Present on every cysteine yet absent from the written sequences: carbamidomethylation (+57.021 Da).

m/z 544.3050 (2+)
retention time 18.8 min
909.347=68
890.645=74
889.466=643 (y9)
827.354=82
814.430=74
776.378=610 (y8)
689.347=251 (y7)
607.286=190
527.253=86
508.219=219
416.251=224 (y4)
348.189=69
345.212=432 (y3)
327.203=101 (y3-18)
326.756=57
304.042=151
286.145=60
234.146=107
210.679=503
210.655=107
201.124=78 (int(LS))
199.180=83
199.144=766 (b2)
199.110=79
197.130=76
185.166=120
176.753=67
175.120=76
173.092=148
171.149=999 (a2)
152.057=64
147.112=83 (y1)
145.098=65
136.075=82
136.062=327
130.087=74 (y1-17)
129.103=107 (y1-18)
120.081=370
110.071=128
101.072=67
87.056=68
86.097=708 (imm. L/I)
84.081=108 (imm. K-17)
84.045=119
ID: VVLSGTDAPTK, probability 99%
Calculated mass: 1086.5921 Da; Precursor error: +3.1 ppm; Share of listed intensity explained: 58%; Cleavages seen: 6 of 10; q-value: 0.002; Taxon: Toxoplasma gondii; Peptide ends: one end was not made by the enzyme; Order taken from the database: G5-D7, P9-T10

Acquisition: Sample origin: Toxoplasma gondii. Parasite lysates immunoprecipitated with anti-Ty or anti-myc on protein A beads; iST kit (IP) or urea/trypsin in-solution digestion (input); nanoLC C18 90 min gradient, Q Exactive HF, data-dependent HCD. Proteolytic enzyme: trypsin. Note that the instrument was Q Exactive HF.